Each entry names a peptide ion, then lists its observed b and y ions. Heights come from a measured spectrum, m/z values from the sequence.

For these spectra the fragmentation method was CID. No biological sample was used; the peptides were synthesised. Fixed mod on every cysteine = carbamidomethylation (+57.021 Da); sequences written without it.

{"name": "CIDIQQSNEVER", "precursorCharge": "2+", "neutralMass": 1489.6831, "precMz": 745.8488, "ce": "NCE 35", "MZ": [274.122, 304.162, 367.177, 389.149, 403.230, 431.207, 495.236, 502.233, 532.273, 551.778, 609.291, 630.292, 646.315, 733.348, 758.350, 845.382, 861.406, 959.425, 989.465, 1088.468, 1102.549, 1187.536, 1217.576, 1316.579], "y": [160, 120, 20, 559, 130, 20, 10, 240, 80, 10, 50, 250, 150, 500, 70, 50, 619, 50, 999, 80, 190, 100, 639, 80], "label": ["b2", "y2", "y6++", "b3", "y3", "y7++", "y8++", "b4", "y4", "y9++", "y10++", "b5", "y5", "y6", "b6", "b7", "y7", "b8", "y8", "b9", "y9", "b10", "y10", "b11"]}

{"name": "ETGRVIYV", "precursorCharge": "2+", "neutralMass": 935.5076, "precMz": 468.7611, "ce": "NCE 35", "MZ": [231.098, 281.150, 353.716, 394.234, 410.222, 543.289, 656.373, 706.425, 819.436], "y": [12, 999, 12, 37, 259, 25, 345, 62, 136], "label": ["b2", "y2", "y6++", "y3", "b7++", "b5", "b6", "y6", "b7"]}

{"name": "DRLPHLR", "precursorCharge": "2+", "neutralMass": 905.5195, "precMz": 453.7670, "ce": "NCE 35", "MZ": [175.119, 261.661, 272.135, 288.203, 310.169, 366.711, 385.219, 396.254, 425.262, 522.315, 619.331, 635.399, 732.415], "y": [70, 10, 40, 10, 40, 40, 20, 999, 30, 120, 40, 80, 90], "label": ["y1", "y4++", "b2", "y2", "b5++", "b6++", "b3", "y6++", "y3", "y4", "b5", "y5", "b6"]}

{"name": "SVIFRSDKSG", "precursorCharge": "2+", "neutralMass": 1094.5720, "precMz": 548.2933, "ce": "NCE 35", "MZ": [187.108, 291.166, 300.192, 398.701, 447.260, 455.243, 467.261, 493.225, 504.777, 510.777, 603.361, 649.326, 690.393, 796.395, 805.420, 909.479, 933.515], "y": [60, 40, 40, 30, 999, 460, 30, 150, 60, 350, 20, 40, 30, 180, 140, 200, 130], "label": ["b2", "y3", "b3", "y7++", "b4", "y8++", "b8++", "y5", "y9++", "b9++", "b5", "y6", "b6", "y7", "b7", "y8", "b8"]}

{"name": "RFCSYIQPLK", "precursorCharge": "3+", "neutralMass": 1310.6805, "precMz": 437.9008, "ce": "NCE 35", "MZ": [130.602, 147.113, 232.607, 243.158, 260.197, 276.123, 299.700, 304.177, 357.250, 381.231, 414.197, 424.747, 464.207, 478.226, 485.308, 504.763, 526.753, 551.240, 578.297, 583.295, 598.392, 714.303, 761.456, 827.387, 955.445], "y": [20, 60, 50, 40, 40, 60, 220, 20, 559, 130, 529, 50, 60, 230, 509, 240, 80, 290, 20, 300, 999, 410, 90, 40, 20], "label": ["y2++", "y1", "b3++", "y4++", "y2", "b4++", "y5++", "b2", "y3", "y6++", "b6++", "y7++", "b3", "b7++", "y4", "y8++", "b8++", "b4", "y9++", "b9++", "y5", "b5", "y6", "b6", "b7"]}

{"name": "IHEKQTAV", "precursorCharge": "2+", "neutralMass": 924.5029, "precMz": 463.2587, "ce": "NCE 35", "MZ": [189.123, 251.150, 290.171, 318.677, 369.201, 380.193, 404.719, 406.717, 418.230, 508.288, 546.325, 636.346, 675.367, 737.394, 808.431, 812.426], "y": [40, 599, 20, 20, 70, 170, 879, 999, 60, 30, 150, 80, 799, 70, 60, 10], "label": ["y2", "b2", "y3", "b5++", "b6++", "b3", "b7++", "y7++", "y4", "b4", "y5", "b5", "y6", "b6", "b7", "y7"]}

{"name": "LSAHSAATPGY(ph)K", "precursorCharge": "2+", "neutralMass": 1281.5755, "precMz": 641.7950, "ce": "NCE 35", "MZ": [370.190, 390.142, 409.219, 437.689, 447.164, 496.251, 506.218, 541.737, 544.217, 567.289, 568.742, 585.253, 645.264, 716.302, 739.373, 787.339, 836.426, 874.371, 893.448, 1011.430, 1082.467, 1136.477], "y": [10, 70, 160, 20, 90, 130, 420, 300, 999, 210, 50, 200, 20, 200, 380, 330, 10, 619, 20, 60, 30, 80], "label": ["b8++", "y2", "b4", "y8++", "y3", "b5", "y9++", "y10++", "y4", "b6", "b11++", "y11++", "y5", "y6", "b8", "y7", "b9", "y8", "b10", "y9", "y10", "b11"]}

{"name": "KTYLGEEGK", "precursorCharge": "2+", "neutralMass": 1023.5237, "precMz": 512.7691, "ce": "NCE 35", "MZ": [204.134, 230.150, 316.666, 333.177, 393.213, 398.198, 411.206, 439.716, 448.722, 462.219, 506.297, 519.241, 632.325, 692.361, 795.388, 821.404, 878.425, 896.436], "y": [250, 31, 62, 187, 31, 62, 62, 31, 62, 94, 718, 156, 219, 156, 531, 375, 187, 999], "label": ["y2", "b2", "y6++", "y3", "b3", "y7++", "b7++", "b8++", "y8++", "y4", "b4", "y5", "y6", "b6", "y7", "b7", "b8", "y8"]}

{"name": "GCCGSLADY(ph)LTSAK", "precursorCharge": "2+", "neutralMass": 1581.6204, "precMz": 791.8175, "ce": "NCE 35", "MZ": [305.182, 378.090, 406.230, 435.112, 474.707, 519.314, 522.144, 531.249, 603.276, 635.228, 706.265, 762.343, 763.307, 821.292, 877.370, 948.407, 1061.491, 1064.321, 1148.523, 1177.405, 1205.545, 1278.453, 1365.576, 1436.522], "y": [80, 50, 110, 30, 40, 90, 60, 40, 20, 170, 140, 250, 250, 90, 490, 999, 340, 50, 190, 100, 300, 70, 110, 90], "label": ["y3", "b3", "y4", "b4", "y8++", "y5", "b5", "y9++", "y11++", "b6", "b7", "y6", "y13++", "b8", "y7", "y8", "y9", "b9", "y10", "b10", "y11", "b11", "y12", "b13"]}

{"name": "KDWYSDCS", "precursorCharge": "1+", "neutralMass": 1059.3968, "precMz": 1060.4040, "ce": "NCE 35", "MZ": [381.107, 430.208, 468.139, 593.272, 631.203, 680.304, 795.331, 817.282, 932.309, 955.361], "y": [10, 40, 40, 210, 90, 130, 999, 210, 40, 519], "label": ["y3", "b3", "y4", "b4", "y5", "b5", "b6", "y6", "y7", "b7"]}